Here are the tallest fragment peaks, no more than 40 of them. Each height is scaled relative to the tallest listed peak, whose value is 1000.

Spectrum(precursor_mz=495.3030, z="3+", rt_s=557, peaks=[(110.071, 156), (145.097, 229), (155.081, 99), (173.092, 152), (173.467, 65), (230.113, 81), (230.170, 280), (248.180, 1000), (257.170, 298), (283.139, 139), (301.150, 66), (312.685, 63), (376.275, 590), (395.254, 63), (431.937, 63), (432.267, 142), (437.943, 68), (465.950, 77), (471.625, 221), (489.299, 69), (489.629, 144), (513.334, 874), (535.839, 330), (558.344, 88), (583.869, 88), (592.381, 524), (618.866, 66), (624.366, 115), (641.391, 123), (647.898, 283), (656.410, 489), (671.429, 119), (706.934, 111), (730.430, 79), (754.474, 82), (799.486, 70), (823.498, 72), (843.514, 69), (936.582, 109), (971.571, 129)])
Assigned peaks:
- y1 +K[TMT6plex], 376.275
- y2 +H, 513.334
- y2++, 257.170
- y3 +Q, 641.391
- y4 +L, 754.474
- b5, 730.430
- b6 +L, 843.514
- b7 +Q, 971.571
- y3-NH3, 624.366
- y3-NH3++, 312.685
- y5-H2O, 823.498
- y6-H2O, 936.582
- precursor-H2O+++, 489.299
- precursor-NH3+++, 489.629
- imm(H), 110.071
- cleaved tag, 230.170
Candidate: [TMT6plex]-ATQLSLQHK[TMT6plex]
ID confidence: 95%
Elemental formula: C60[13C]8H116N16[15N]2O18 | Theoretical neutral mass: 1482.8924 Da | Matched intensity: 41% | Bond coverage: 4 of 8 | Protein: Cytochrome b-c1 complex subunit 7 (CTHT_0063540, G0SEF3) | Location: 75-83 | Taxon: Chaetomium thermophilum | Precursor neutral mass: 1482.887 Da

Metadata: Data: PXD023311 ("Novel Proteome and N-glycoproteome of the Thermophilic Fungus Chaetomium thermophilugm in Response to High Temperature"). The sample under study is from Thermochaetoides thermophila. Sample conditions: strain: CGMCC 3.17990; material: mycelium; medium: CCM medium; time: 3 days growth; temperature: 30, 50 and 55 °C mixed in one TMT set; fraction: 2. The digest was prepared with trypsin. Data were collected with HCD fragmentation on Q Exactive Plus.